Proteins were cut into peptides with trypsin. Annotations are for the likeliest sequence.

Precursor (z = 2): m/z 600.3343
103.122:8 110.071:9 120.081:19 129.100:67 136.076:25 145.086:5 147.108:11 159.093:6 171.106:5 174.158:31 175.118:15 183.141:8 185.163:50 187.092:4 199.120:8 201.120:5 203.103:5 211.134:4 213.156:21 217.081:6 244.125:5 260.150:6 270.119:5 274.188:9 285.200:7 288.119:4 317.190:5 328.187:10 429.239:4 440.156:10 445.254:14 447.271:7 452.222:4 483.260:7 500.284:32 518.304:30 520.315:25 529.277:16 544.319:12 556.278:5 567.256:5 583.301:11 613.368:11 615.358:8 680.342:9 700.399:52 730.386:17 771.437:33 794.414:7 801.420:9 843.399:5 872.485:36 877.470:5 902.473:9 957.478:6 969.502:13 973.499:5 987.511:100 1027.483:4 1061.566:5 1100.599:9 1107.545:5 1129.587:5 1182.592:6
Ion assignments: 175.118 -> y1 | 274.188 -> y2 | 500.284 -> y4 | 613.368 -> y5 | 771.437 -> y7 | 872.485 -> y8 | 987.511 -> y9 | 1100.599 -> y10 | 328.187 -> b3 | 429.239 -> b4 | 483.260 -> y4-NH3 | 969.502 -> y9-H2O | 185.163 -> a2 | 217.081 -> int(DT) | 288.119 -> int(DTA)
Rank 1: VLDTASLPEVR
Match confidence: 99%
Not ruled out: nothing close
PTMs: none; Error: -1.4 ppm; Intensity explained: 37%; Measured neutral mass: 1198.654 Da; Residues whose order the peaks leave open: A5-S6, P8-E9